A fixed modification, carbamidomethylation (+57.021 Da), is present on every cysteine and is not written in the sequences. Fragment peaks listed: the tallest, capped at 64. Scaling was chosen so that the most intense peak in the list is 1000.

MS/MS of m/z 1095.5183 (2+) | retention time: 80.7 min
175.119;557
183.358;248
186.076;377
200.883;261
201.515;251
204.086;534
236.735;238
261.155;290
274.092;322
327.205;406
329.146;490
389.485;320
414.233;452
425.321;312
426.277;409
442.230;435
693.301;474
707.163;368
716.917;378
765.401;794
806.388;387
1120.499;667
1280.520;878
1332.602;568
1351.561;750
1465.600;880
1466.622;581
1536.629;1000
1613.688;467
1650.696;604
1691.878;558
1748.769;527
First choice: DVGGIVLANACGPCIGQW[+31.9898]DR (85%)
Mods: dioxidation on W18 | Calculated monoisotopic mass: 2188.9994 Da | Precursor error: +10.3 ppm | Explained intensity: 50% | Source protein: Aconitate hydratase, mitochondrial (Aco2, Q99KI0) | Precursor neutral mass: 2189.022 Da | Residues the ladder does not order: D1-G4, V6-L7, G12-C14, G16-D19
Peak identities: 175.119 is y1, 327.205 is int. VGGI, 329.146 is b4, 414.233 is a5, 442.230 is b5, 693.301 is y5, 806.388 is y6, 1120.499 is y9, 1280.520 is y10, 1351.561 is y11, 1465.600 is y12, 1536.629 is y13, 1748.769 is y15

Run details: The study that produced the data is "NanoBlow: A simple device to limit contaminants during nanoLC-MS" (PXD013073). organism=Mus musculus. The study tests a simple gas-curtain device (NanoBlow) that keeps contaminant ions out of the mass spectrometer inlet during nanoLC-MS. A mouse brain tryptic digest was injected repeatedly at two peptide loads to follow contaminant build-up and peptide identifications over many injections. Sample details: material: brain tryptic digest; dose: 100 ng peptide injected. Protease: trypsin. Spectra were recorded on Q Exactive using HCD fragmentation.